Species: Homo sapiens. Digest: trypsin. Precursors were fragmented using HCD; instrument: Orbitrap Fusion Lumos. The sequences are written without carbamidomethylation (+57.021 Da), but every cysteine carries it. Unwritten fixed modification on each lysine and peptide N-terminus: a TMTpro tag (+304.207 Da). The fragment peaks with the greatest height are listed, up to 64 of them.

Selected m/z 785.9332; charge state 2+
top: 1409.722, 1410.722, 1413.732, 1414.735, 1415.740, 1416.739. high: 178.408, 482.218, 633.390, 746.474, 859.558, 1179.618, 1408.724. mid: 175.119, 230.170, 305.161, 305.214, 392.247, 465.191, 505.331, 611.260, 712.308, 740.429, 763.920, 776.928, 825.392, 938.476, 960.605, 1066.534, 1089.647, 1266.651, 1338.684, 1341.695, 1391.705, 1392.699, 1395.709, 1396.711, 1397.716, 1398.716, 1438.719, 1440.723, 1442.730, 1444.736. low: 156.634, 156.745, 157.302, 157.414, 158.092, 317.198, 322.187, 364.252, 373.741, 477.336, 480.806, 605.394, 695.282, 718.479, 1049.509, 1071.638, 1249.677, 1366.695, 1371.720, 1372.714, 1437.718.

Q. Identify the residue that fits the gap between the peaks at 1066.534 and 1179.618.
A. A difference of 113.084 is observed; it matches leucine or isoleucine (L/I), residue mass 113.084.

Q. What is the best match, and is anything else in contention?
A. SLQLITECFR
Match probability: 0.99
Not ruled out: none in contention

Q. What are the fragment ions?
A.
- 158.092: y1-NH3
- 175.119: y1
- 305.161: y2-NH3
- 305.214: cleaved tag
- 322.187: y2
- 364.252: a1
- 392.247: b1
- 465.191: y3-NH3
- 477.336: a2
- 482.218: y3
- 505.331: b2
- 605.394: a3
- 611.260: y4
- 633.390: b3
- 695.282: y5-NH3
- 712.308: y5
- 718.479: a4
- 746.474: b4
- 776.928: p-H2O++
- 825.392: y6
- 859.558: b5
- 938.476: y7
- 960.605: b6
- 1049.509: y8-NH3
- 1066.534: y8
- 1071.638: b7-H2O
- 1089.647: b7
- 1179.618: y9
- 1249.677: b8

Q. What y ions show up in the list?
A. y1, y2, y3, y4, y5, y6, y7, y8 and y9.

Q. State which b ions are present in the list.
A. b1, b2, b3, b4, b5, b6, b7 and b8.

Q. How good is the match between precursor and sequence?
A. The computed m/z is 785.9328; the error is therefore +0.6 ppm.

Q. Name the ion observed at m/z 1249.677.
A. m/z 1249.677: b8, the first 8 residues (SLQLITEC), charge 1+.